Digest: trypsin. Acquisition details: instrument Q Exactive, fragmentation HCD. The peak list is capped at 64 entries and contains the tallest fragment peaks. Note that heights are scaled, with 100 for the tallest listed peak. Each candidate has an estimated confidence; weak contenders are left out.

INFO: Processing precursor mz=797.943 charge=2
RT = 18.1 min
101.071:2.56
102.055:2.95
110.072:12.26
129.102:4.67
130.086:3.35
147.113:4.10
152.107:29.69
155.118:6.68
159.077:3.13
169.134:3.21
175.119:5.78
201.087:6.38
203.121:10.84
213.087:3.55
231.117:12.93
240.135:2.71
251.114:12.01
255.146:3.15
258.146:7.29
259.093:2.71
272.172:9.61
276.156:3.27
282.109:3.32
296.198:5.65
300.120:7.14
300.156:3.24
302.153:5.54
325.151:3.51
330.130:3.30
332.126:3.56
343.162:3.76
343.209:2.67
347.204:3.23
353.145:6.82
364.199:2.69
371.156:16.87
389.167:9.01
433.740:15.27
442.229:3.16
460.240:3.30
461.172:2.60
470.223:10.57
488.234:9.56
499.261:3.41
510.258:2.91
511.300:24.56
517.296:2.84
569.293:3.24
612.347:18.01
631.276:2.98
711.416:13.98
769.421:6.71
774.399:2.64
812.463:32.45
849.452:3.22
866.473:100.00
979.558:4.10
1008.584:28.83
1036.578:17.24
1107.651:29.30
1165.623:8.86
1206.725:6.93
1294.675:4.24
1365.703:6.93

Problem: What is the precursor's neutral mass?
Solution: First m/z − 1.00728, then × 2: 1593.871 Da.

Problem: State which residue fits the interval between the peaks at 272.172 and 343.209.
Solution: Observed difference: 71.037. Matching residue: alanine (A). Residue mass: 71.037.

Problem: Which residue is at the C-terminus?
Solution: Arginine, written R.

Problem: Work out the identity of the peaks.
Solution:
y1 +R 175.119
y2 +P 272.172
y3 +A 343.209
y5 +PA 511.300
y6 +T 612.347
y7 +V 711.416
y8 +T 812.463
y9 +K(+68.03) 1008.584
y10 +V 1107.651
y11 +V 1206.725
b4 389.167
b5 +V 488.234
y2-NH3 255.146
y7-H2O^2 347.204
b2-H2O 213.087
b3-H2O 300.120
b4-H2O 371.156
b5-H2O 470.223
b6-H2O 569.293
a1 102.055
a5 460.240
int SA 159.077
int PAA 240.135
int SAV 258.146
int VK(+68.03) 296.198

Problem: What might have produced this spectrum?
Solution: ETSAVVK(+68.03)TVTPAAPR (0.99)

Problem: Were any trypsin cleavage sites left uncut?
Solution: There are none.

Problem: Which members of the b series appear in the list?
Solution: b4 and b5.

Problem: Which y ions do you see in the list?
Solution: y1, y2, y3, y5, y6, y7, y8, y9, y10 and y11.